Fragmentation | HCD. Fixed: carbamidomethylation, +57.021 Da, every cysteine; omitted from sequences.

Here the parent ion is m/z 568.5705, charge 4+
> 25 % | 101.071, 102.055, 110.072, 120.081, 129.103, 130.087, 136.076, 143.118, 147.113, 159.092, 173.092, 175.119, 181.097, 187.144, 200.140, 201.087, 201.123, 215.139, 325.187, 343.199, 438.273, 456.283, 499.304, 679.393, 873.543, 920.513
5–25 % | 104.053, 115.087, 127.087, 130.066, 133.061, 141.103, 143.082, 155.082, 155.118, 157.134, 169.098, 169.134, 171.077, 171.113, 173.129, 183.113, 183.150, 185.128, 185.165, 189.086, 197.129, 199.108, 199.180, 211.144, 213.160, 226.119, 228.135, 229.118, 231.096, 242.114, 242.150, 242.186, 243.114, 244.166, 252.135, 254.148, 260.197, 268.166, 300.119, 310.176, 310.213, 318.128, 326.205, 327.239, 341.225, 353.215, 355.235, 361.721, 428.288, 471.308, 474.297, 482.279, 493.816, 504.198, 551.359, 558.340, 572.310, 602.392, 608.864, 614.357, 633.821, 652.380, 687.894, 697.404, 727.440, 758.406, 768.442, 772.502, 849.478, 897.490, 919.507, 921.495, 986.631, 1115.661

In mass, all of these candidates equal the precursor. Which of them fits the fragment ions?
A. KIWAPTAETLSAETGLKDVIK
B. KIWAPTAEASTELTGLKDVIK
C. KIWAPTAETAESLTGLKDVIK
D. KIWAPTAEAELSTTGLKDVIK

Chosen: B (KIWAPTAEASTELTGLKDVIK). A count of matched b and y ions gives 12 for A, 18 for B, 14 for C and 13 for D.

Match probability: 99%
Peaks accounted for: 102.055: Imm-E; 129.103: y1-H2O; 130.087: y1-NH3; 147.113: y1; 159.092: Imm-W; 242.186: b2; 260.197: y2; 300.119: STE-H2O internal; 318.128: STE internal; 343.199: KDV internal; 456.283: y4-H2O; 471.308: a4; 474.297: y4; 482.279: b4-NH3; 493.816: y9(2+); 499.304: b4; 558.340: y10(2+); 602.392: y5; 608.864: y11(2+); 652.380: y12(2+); 679.393: b6-H2O; 687.894: y13(2+); 697.404: b6; 768.442: b7; 772.502: y7; 873.543: y8; 897.490: b8; 986.631: y9; 1115.661: y10